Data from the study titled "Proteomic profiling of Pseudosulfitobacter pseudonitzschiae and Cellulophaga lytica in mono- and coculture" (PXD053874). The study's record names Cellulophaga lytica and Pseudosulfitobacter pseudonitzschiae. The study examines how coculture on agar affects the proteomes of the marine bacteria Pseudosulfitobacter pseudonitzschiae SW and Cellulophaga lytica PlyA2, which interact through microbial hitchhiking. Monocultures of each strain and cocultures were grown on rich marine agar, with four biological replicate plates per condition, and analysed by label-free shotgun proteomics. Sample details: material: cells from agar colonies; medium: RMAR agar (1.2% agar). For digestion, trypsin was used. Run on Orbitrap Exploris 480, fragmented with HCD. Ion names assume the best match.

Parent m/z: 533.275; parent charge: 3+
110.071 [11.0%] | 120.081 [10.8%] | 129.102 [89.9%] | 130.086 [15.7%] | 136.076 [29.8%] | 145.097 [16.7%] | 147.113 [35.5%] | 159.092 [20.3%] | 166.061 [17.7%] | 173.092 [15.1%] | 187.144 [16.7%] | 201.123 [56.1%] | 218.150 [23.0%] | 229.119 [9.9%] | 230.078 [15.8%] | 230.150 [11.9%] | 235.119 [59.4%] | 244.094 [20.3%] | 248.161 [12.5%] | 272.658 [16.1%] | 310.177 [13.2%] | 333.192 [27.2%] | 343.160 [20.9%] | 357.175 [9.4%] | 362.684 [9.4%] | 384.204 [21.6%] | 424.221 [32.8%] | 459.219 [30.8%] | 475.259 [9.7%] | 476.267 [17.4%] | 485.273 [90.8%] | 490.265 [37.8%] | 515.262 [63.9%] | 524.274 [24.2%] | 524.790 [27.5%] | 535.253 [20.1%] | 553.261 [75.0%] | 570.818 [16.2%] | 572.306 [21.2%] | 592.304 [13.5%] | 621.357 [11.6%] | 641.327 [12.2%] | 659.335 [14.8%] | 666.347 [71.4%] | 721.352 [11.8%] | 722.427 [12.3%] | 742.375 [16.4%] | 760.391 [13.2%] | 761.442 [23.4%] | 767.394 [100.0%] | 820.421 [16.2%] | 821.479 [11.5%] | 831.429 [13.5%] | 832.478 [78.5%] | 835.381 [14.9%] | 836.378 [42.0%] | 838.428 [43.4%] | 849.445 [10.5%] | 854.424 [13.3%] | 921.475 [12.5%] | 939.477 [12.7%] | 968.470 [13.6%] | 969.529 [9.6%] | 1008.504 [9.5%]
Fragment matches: y1 +K 147.113; y2 +Y 310.177; y3 +N 424.221; y4 +E 553.261; y5 +L 666.347; y6 +T 767.394; y6^2 384.204; y7 +A 838.428; y8 +T 939.477; b2 +TK 230.150; b4 +ND 459.219; b5 +L 572.306; b6 +S 659.335; b7 +T 760.391; b8 +A 831.429; y1-H2O 129.102; y1-NH3 130.086; y4-H2O 535.253; y7-H2O 820.421; y8-H2O 921.475; y9-H2O 1008.504; b6-H2O 641.327; b7-H2O 742.375; internal NDL 343.160; internal LEN 357.175; imm(Y) 136.076
Putative peptide: TKNDLSTATLENYK [confident]
Monoisotopic mass: 1596.7995 Da | Backbone bonds with an ion: 11 of 13 | Protein: Thiol peroxidase (tpx, F0RDA7) | Residues: 30-43